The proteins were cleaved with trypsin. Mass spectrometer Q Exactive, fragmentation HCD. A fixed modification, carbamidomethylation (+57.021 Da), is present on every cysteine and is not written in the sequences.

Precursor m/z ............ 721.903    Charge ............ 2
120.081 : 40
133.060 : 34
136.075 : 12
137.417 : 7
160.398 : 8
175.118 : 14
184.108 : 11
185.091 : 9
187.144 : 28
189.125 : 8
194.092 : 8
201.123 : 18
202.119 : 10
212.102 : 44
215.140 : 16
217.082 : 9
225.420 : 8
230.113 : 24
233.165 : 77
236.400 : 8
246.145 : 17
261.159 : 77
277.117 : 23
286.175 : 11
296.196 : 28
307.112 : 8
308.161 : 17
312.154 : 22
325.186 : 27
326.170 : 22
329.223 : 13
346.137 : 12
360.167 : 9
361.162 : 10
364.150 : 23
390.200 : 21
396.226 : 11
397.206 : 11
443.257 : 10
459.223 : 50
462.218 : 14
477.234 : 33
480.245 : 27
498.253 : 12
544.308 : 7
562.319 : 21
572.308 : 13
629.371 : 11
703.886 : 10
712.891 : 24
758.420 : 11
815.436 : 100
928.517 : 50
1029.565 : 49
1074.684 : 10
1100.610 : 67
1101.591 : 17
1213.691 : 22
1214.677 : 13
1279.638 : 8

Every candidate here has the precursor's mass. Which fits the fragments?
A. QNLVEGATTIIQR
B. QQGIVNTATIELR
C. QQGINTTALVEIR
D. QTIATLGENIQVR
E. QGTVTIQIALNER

Option D.

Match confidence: confident, 99%
Ion assignments:
y(7)	815.44
y(10)	1100.61
y(8)	928.52
y(9)	1029.57
b(2)-18	212.10
b(3)-18	325.19
precursor-18^2+	712.89
b(2)	230.11
y(11)	1213.69
b(3)-17	326.17
y(1)	175.12
b(5)-17	498.25
b(4)-17	397.21
y(6)	758.42
b(4)-18	396.23
int TIA	286.18
y(5)	629.37
a(2)	202.12